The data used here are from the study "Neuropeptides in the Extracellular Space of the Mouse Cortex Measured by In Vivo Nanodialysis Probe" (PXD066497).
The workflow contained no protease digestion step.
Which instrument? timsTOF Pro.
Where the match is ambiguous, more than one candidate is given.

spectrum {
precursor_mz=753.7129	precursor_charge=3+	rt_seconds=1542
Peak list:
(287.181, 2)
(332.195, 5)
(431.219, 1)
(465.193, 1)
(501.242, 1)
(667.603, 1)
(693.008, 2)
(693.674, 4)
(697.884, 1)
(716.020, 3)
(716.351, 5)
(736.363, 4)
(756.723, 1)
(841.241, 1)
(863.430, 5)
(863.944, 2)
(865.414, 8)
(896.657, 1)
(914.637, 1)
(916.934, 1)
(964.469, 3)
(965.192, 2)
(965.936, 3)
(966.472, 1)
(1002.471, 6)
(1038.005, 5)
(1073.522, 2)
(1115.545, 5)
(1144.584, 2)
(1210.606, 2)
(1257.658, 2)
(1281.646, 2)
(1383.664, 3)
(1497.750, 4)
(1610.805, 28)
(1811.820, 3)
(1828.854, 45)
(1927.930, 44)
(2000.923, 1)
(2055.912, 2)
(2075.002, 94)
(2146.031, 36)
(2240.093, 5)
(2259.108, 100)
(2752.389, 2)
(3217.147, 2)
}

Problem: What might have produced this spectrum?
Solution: LAFVCDIRPEIHENYRING (secure, 99%)

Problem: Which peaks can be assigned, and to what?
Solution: 332.195 (b3) | 716.020 (y18^3) | 716.351 (y18^3 iso1) | 736.363 (y6) | 863.430 (y14^2) | 865.414 (y7) | 964.469 (y16^2) | 1002.471 (y8) | 1038.005 (y17^2) | 1073.522 (y18^2) | 1115.545 (y9) | 1144.584 (b10) | 1257.658 (b11) | 1497.750 (y12) | 1811.820 (y15-NH3) | 1828.854 (y15) | 1927.930 (y16) | 2075.002 (y17) | 2146.031 (y18) | 2259.108 (precursor)